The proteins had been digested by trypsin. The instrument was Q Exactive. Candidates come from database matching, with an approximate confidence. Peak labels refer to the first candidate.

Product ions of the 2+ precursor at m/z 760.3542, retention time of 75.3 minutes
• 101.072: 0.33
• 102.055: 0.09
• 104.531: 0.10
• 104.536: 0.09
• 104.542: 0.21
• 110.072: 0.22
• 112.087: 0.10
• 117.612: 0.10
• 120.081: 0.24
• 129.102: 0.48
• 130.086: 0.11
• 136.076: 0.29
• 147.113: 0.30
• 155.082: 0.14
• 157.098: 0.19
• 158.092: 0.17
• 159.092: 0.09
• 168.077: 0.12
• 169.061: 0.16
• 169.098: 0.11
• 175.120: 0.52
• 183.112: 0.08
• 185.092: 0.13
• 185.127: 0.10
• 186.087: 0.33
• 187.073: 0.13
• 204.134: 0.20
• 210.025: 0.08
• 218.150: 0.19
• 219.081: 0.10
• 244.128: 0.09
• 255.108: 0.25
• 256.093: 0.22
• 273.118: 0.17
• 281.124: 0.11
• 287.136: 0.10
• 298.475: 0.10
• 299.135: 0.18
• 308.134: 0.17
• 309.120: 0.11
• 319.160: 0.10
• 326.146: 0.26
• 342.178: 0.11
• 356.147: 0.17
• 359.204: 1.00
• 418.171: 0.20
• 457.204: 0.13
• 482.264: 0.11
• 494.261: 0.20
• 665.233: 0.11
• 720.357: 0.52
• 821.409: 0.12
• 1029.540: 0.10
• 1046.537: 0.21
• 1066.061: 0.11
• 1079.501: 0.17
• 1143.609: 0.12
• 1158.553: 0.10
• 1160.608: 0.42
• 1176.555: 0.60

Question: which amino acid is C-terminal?
The residue is lysine (K).

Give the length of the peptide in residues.
The peptide is 15 residues long.

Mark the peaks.
147.113 is y(1) | 218.150 is y(2) | 494.261 is y(4) | 720.357 is y(6) | 821.409 is y(7) | 1079.501 is y(10) | 1176.555 is y(11) | 186.087 is b(2) | 273.118 is b(3) | 129.102 is y(1)-H2O | 130.086 is y(1)-NH3 | 1158.553 is y(11)-H2O | 168.077 is b(2)-H2O | 169.061 is b(2)-NH3 | 255.108 is b(3)-H2O | 256.093 is b(3)-NH3 | 326.146 is b(4)-H2O | 101.072 is a(1) | 158.092 is a(2) | 356.147 is PEE internal | 457.204 is PSGNT internal | 102.055 is imm. E | 120.081 is imm. F

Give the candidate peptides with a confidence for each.
#1 QGSAPSGNTPEEFAK (confidence 0.99)